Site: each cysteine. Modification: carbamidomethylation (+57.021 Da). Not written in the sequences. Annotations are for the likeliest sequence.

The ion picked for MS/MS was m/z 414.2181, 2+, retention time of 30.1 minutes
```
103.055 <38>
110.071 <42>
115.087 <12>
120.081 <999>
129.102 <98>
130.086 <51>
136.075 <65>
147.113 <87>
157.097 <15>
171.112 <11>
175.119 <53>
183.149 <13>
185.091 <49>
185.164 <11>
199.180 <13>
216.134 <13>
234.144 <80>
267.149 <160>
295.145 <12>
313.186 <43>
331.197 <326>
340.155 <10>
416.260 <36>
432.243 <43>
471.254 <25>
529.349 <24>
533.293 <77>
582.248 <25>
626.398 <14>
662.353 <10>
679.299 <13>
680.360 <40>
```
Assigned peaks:
120.081: imm(F)
129.102: y_1-H2O
130.086: y_1-NH3
147.113: y_1
157.097: int PS-CO
185.091: int PS
216.134: y_2-H2O
234.144: y_2
267.149: y_5++
295.145: b_2
313.186: y_3-H2O
331.197: y_3
432.243: y_4
533.293: y_5
662.353: y_6-H2O
680.360: y_6
Likeliest peptide: FFTTPSK
Match probability: 0.99
Elemental formula: C40H58N8O11
Mass error: -1.0 ppm
Intensity explained: 84%
Protein: Ribosomal L1 domain-containing protein 1 (RSL1D1, O76021)
Residues: 462-468
Protein's organism: Homo sapiens
Neutral mass: 826.422 Da
Residues whose order the peaks leave open: none

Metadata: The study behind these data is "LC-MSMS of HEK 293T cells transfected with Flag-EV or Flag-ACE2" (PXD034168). Sample from Homo sapiens. Sample conditions: strain: HEK293T; material: cell lysate; genotype: Flag-ACE2 overexpression; treatment: bait: Flag-ACE2; extract: anti-FLAG M2 immunoprecipitation, whole gel lane. Digestion: trypsin. The mass spectrometer used was Q Exactive HF, with HCD as the fragmentation method.